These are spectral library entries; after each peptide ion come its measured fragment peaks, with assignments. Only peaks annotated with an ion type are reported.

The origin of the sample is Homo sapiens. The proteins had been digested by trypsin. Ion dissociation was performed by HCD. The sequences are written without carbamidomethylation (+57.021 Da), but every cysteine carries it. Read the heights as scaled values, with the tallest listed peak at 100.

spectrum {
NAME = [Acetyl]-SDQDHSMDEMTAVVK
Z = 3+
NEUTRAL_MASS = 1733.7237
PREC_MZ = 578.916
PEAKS
> 517.334  100 "y5"
> 246.180  76 "y2"
> 147.113  61 "y1"
> 648.373  59 "y6"
> 958.318  49 "b8"
> 129.102  44 "y1-18"
> 416.285  43 "y4"
> 1087.358  40 "b9"
> 712.255  36 "b6"
> 130.050  34 "b1"
> 272.160  34 "internal TAV"
> 227.066  33 "b2-18"
> 130.086  32 "y1-17"
> 245.076  32 "b2"
> 345.248  32 "y3"
> 892.442  32 "y8"
> 803.849  24 "y14^2 M+1"
> 244.093  24 "internal DQ"
> 253.092  24 "internal DH"
> 777.418  22 "y7"
> 694.239  17 "b6-18"
> 173.092  17 "internal TA"
> 1110.517  17 "y10"
> 803.342  16 "y14^2"
> 225.098  14 "internal HS"
> 217.081  13 "a2"
> 471.161  13 "internal DHSM"
> 825.282  13 "b7-18"
> 403.198  12 "internal MTAV"
> 737.320  12 "y13-17^2"
> 794.840  12 "y14-17^2"
> 940.309  12 "b8-18"
> 470.657  11 "b8-18^2"
> 843.292  11 "b7"
> 1069.358  10 "b9-18"
}
Assignment confidence: 99%

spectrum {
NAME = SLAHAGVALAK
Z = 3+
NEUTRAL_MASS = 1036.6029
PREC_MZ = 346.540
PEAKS
> 173.128  100 "a2"
> 209.103  52 "internal AH"
> 629.397  39 "y7"
> 383.732  29 "y8^2"
> 129.102  23 "y1-18"
> 147.113  20 "y1"
> 218.150  20 "y2"
> 558.361  19 "y6"
> 110.071  17 "H immonium"
> 181.108  14 "internal AH-28"
> 130.086  14 "y1-17"
> 419.250  12 "y9^2"
> 401.731  12 "b9-18^2"
> 331.233  10 "y3"
> 280.140  9 "internal AHA"
> 201.123  8 "b2"
> 228.134  7 "internal AGV"
> 299.171  6 "internal AGVA"
> 200.139  6 "y2-18"
> 537.275  5 "b6"
> 157.133  4 "internal LA-28"
> 185.128  4 "internal LA"
> 322.187  3 "internal LAH"
> 341.218  3 "internal GVAL"
> 707.382  2 "b8"
> 519.268  2 "b6-18"
> 636.345  2 "b7"
> 183.112  2 "b2-18"
}
Assignment confidence: 99%

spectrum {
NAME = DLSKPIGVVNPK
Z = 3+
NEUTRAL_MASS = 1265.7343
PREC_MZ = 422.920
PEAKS
> 201.123  100 "a2"
> 129.102  69 "y1-18"
> 823.504  43 "y8"
> 613.367  36 "y6"
> 244.165  24 "y2"
> 412.256  24 "y8^2"
> 457.278  21 "y4"
> 183.149  20 "internal PI-28"
> 216.134  17 "internal SK"
> 358.208  13 "y3"
> 229.118  8 "b2"
> 211.144  8 "internal PI"
> 726.452  7 "y7"
> 556.345  5 "y5"
> 198.124  4 "internal SK-18"
> 143.118  4 "internal IG-28"
> 171.112  4 "internal IG"
> 367.234  4 "internal PIGV"
> 711.402  4 "b7"
> 580.344  4 "internal PIGVVN"
> 226.155  3 "y2-18"
> 341.182  3 "y3-17"
> 339.236  2 "internal KPI"
> 519.821  2 "y10^2"
> 268.166  2 "internal PIG"
> 147.112  2 "y1"
> 157.097  1 "internal GV"
> 693.395  1 "b7-18"
> 214.119  1 "internal VN"
> 541.300  1 "b5"
> 806.477  1 "y8-17"
> 396.263  1 "internal KPIG"
> 523.283  1 "b5-18"
> 130.086  1 "y1-17"
> 313.185  1 "internal SKP"
}
Assignment confidence: 99%

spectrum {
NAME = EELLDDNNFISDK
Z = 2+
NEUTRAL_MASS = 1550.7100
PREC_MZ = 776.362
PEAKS
> 1067.462  100 "y9"
> 259.092  95 "b2"
> 349.170  59 "y3"
> 354.164  45 "b3-18"
> 1180.547  44 "y10"
> 231.097  42 "a2"
> 372.176  41 "b3"
> 952.434  35 "y8"
> 241.081  32 "b2-18"
> 147.112  32 "y1"
> 462.256  27 "y4"
> 120.081  25 "F immonium"
> 199.180  20 "internal LL-28"
> 1293.622  18 "y11"
> 129.102  17 "y1-18"
> 609.321  16 "y5"
> 262.139  14 "y2"
> 130.086  13 "y1-17"
> 1050.449  9 "y9-18 M+1"
> 723.366  8 "y6"
> 1049.447  8 "y9-18"
> 342.200  7 "internal LLD"
> 229.117  7 "internal LD"
> 243.134  4 "internal EL"
> 1073.461  4 "b9-18 M+1"
> 1072.458  4 "b9-18"
> 227.175  4 "internal LL"
> 201.123  3 "internal IS"
}
Assignment confidence: 99%

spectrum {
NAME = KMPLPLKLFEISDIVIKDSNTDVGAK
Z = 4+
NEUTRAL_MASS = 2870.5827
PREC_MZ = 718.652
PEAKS
> 129.102  100 "y1-18"
> 871.821  35 "y24^3 M+1"
> 801.776  33 "y22^3 M+1"
> 801.445  19 "y22^3"
> 183.149  19 "internal PL-28"
> 871.488  19 "y24^3"
> 906.412  18 "y9"
> 211.143  15 "internal PL"
> 1034.510  14 "y10"
> 374.239  13 "y4"
> 976.001  13 "y18^2"
> 260.142  13 "b2"
> 120.080  12 "F immonium"
> 1032.542  11 "y19^2"
> 915.502  9 "y25^3 M+1"
> 1147.597  9 "y11"
> 233.164  8 "internal LF-28"
> 339.237  7 "internal PLK"
> 1201.667  7 "y22^2"
> 902.469  7 "y17^2"
> 104.053  6 "M immonium"
> 275.171  6 "y3"
> 838.452  6 "y16^2 M+1"
> 781.908  6 "y15^2 M+1"
> 915.172  5 "y25^3"
> 791.384  5 "y8"
> 452.322  5 "internal LPLK"
> 837.949  5 "y16^2"
> 781.404  5 "y15^2"
> 1096.595  5 "y20^2"
> 1246.666  4 "y12"
> 654.117  4 "y24^4 M+1"
> 756.928  4 "b13^2"
> 517.756  4 "y10^2"
> 574.305  4 "y11^2"
> 147.112  4 "y1"
> 470.277  4 "b4"
> 243.114  4 "b2-17"
> 201.123  3 "y2-17"
> 653.866  3 "y24^4"
> 808.510  3 "b7"
> 242.132  3 "b2-18"
> 662.459  3 "internal PLPLKL"
> 242.186  3 "internal LK"
> 342.183  3 "internal MPL"
> 261.159  3 "internal LF"
> 623.835  3 "y12^2"
}
Assignment confidence: 99%